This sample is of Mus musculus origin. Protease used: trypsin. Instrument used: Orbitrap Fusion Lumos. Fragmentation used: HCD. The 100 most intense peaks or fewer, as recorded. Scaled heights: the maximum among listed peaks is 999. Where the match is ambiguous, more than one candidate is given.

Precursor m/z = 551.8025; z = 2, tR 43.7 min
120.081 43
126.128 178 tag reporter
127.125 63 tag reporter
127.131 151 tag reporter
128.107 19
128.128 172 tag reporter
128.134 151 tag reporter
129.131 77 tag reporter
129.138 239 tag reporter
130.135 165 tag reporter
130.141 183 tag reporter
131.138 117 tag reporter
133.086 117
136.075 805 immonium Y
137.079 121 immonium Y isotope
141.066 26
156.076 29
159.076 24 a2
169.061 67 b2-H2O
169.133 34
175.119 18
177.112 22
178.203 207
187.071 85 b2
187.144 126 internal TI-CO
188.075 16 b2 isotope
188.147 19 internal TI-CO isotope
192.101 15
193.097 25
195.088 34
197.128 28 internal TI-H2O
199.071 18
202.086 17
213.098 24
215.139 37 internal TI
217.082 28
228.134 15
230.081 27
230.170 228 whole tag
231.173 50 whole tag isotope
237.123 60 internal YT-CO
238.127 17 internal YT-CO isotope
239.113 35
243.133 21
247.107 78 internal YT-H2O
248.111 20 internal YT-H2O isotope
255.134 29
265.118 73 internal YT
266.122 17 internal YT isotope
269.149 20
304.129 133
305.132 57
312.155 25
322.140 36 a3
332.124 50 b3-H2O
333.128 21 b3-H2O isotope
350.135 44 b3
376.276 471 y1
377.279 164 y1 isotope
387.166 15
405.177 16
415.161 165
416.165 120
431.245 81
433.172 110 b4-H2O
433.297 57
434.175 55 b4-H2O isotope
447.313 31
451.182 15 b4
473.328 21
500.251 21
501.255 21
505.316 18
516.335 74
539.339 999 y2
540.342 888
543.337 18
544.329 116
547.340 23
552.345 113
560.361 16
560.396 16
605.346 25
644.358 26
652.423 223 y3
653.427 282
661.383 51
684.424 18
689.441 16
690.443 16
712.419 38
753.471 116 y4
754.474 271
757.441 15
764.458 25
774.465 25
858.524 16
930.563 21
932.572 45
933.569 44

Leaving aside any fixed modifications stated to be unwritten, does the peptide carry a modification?
Yes, as follows: a TMT 6/10/11-plex tag on K7.

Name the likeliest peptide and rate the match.
EGYTIYK(tmt) (confidence 0.95)

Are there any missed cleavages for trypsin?
No.

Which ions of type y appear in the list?
y1, y2, y3 and y4.

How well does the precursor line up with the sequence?
Expected m/z 551.8027; deviation -0.4 ppm.

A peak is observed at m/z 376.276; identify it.
m/z 376.276 is assigned as y1, that is, the last residue (K), charge 1+.